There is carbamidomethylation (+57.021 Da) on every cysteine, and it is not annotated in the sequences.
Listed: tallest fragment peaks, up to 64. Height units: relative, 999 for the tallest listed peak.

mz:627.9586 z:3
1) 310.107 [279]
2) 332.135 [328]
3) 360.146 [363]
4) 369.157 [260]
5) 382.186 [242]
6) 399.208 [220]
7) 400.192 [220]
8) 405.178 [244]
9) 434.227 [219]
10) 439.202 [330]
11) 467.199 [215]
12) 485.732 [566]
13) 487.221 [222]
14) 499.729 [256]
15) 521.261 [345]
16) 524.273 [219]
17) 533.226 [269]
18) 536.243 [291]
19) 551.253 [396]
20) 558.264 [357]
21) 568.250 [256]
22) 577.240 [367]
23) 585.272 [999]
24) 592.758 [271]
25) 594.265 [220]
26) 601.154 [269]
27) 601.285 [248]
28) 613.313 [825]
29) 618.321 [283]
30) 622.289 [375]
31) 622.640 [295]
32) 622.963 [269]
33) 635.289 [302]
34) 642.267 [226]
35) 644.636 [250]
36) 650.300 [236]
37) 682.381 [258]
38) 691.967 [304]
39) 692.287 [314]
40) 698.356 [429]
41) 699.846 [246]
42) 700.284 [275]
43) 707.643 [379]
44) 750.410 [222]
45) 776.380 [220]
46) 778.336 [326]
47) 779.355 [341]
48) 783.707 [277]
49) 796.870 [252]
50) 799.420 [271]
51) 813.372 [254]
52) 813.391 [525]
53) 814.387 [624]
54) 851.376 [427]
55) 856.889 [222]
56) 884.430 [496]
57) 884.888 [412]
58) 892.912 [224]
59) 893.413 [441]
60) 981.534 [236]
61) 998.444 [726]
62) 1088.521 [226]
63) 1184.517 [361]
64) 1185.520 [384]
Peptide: LGCHPQTGFADIQGHPF
Probability correct: 99%
PTMs: only the fixed ones | Molecular formula: C84H120N24O24S | Mass error: -4.7 ppm | Explained intensity: 35% | Bond coverage: 9 of 16 | Source protein: Protein kinase C iota type (PRKCI, P41743) | Location: 505-521 | Organism: Homo sapiens | Neutral mass: 1880.854 Da | Termini: one end was not made by the enzyme | Stretches of unproven order: G2-C3, H4-T7, Q13-G14, H15-F17
Peaks accounted for: {"585.272": "y5", "998.444": "b9", "813.391": "y7", "884.430": "y8", "698.356": "y6", "851.376": "b8", "884.888": "y16(2+)", "1185.520": "b11 M+1", "622.289": "precursor-17(3+)", "1184.517": "b11", "536.243": "y10-17(2+)", "592.758": "b11(2+)", "499.729": "b9(2+)", "568.250": "y5-17", "382.186": "y3-18", "650.300": "y12-18(2+)", "1088.521": "y10", "400.192": "y3", "776.380": "y14(2+)"}

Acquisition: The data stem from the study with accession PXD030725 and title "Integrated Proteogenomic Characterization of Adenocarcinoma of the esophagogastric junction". Sample organism: Homo sapiens. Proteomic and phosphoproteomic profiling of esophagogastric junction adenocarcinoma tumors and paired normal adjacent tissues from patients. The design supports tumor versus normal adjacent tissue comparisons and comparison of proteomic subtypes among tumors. Tissue ground under liquid nitrogen, lysed, TCA precipitated, trypsin digested; phosphopeptides enriched by IMAC; nanoElute reversed-phase gradient, timsTOF Pro in PASEF mode. Recorded for this sample: material: esophagogastric junction tissue. Enzyme used for proteolysis: trypsin.